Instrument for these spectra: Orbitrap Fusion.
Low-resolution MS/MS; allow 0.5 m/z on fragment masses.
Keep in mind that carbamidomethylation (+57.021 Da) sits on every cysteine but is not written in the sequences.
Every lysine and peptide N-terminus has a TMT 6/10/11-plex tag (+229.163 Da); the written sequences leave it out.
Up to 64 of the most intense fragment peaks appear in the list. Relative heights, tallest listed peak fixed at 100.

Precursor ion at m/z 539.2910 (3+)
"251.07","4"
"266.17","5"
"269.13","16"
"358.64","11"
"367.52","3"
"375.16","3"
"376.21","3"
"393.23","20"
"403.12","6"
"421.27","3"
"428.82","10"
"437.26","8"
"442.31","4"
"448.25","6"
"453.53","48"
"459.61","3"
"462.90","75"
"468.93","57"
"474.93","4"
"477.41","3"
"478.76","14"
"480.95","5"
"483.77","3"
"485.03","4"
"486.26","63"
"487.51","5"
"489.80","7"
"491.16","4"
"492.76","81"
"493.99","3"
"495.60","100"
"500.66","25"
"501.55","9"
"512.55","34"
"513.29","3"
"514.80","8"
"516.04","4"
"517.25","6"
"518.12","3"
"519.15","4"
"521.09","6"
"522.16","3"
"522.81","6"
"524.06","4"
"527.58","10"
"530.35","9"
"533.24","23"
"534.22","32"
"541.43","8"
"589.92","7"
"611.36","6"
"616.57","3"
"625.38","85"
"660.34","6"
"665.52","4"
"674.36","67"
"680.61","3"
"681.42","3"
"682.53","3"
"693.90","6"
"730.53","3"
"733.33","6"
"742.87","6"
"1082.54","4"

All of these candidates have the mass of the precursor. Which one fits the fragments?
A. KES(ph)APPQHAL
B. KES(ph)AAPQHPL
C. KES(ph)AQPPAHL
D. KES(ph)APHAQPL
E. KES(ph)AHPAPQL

Pick C, KES(ph)AQPPAHL.

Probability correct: 0.99
Fragment assignments: y2 (269.13), y4 (437.26), y5 (534.22), y7 (733.33), b5 (1082.54), b8++ (674.36), b9++ (742.87), b9+++ (495.60), b3-H3PO4++ (393.23), b4-H3PO4++ (428.82), b5-H3PO4++ (492.76), b6-H3PO4++ (541.43), b7-H3PO4++ (589.92), b8-H3PO4++ (625.38), b9-H3PO4++ (693.90), b2++ or y7-NH3++ (358.64)